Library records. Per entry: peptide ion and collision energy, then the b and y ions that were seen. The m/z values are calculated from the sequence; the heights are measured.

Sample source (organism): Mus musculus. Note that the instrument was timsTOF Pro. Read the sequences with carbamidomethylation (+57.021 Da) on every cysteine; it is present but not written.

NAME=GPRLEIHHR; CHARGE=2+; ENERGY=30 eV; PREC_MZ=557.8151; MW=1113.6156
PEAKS
'311.183' '485' <b3>
'312.178' '461' <y2>
'449.237' '231' <y3>
'553.309' '315' <b5>
'562.321' '600' <y4>
'666.393' '392' <b6>
'691.363' '639' <y5>
'803.452' '369' <b7>
'804.448' '392' <y6>
'940.511' '1000' <b8>

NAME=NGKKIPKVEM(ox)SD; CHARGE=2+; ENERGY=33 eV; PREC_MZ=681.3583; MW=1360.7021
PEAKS
'300.167' '525' <b3>
'368.112' '709' <y3>
'428.262' '390' <b4>
'497.155' '496' <y4>
'541.346' '780' <b5>
'596.223' '255' <y5>
'724.318' '553' <y6>
'766.493' '262' <b7>
'821.371' '1000' <y7>
'865.562' '248' <b8>
'934.455' '418' <y8>
'994.604' '177' <b9>
'1062.550' '135' <y9>

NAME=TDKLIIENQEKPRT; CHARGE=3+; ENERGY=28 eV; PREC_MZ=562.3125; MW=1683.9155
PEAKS
'345.177' '311' <b3>
'373.219' '604' <y3>
'436.733' '443' <y7++>
'458.261' '509' <b4>
'501.254' '481' <y8++>
'501.314' '245' <y4>
'528.290' '670' <b9++>
'557.796' '533' <y9++>
'571.345' '373' <b5>
'614.338' '1000' <y10++>
'630.357' '302' <y5>
'670.880' '646' <y11++>
'684.429' '222' <b6>
'705.385' '340' <b12++>
'734.928' '245' <y12++>
'758.416' '307' <y6>
'783.436' '274' <b13++>
'813.472' '307' <b7>
'872.458' '358' <y7>
'1001.501' '222' <y8>

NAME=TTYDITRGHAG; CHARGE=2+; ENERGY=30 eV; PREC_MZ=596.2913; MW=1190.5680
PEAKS
'341.157' '627' <y4>
'481.193' '1000' <b4>
'497.258' '373' <y5>
'598.306' '881' <y6>
'695.325' '729' <b6>
'711.390' '627' <y7>
'826.417' '898' <y8>
'851.426' '780' <b7>
'908.447' '746' <b8>
'989.480' '661' <y9>

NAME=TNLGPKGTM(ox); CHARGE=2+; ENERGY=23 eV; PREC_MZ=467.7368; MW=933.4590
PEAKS
'329.182' '144' <b3>
'386.203' '324' <b4>
'452.217' '415' <y4>
'549.270' '479' <y5>
'606.292' '1000' <y6>
'668.373' '106' <b7>
'719.376' '426' <y7>
'769.420' '335' <b8>
'833.419' '330' <y8>

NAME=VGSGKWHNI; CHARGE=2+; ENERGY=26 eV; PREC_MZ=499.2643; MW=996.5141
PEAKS
'383.204' '876' <y3>
'429.246' '567' <b5>
'569.283' '546' <y4>
'615.325' '722' <b6>
'697.378' '1000' <y5>
'752.384' '835' <b7>
'754.399' '649' <y6>
'841.432' '567' <y7>
'866.427' '206' <b8>
'898.453' '423' <y8>

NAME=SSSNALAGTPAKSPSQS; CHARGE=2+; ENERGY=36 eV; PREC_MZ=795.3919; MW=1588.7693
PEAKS
'321.140' '445' <y3>
'376.146' '594' <b4>
'418.193' '539' <y4>
'447.183' '305' <b5>
'505.225' '312' <y5>
'560.267' '656' <b6>
'631.305' '375' <b7>
'633.320' '336' <y6>
'688.326' '352' <b8>
'704.357' '70' <y7>
'789.374' '516' <b9>
'801.410' '1000' <y8>
'902.458' '516' <y9>
'959.479' '523' <y10>
'1030.516' '414' <y11>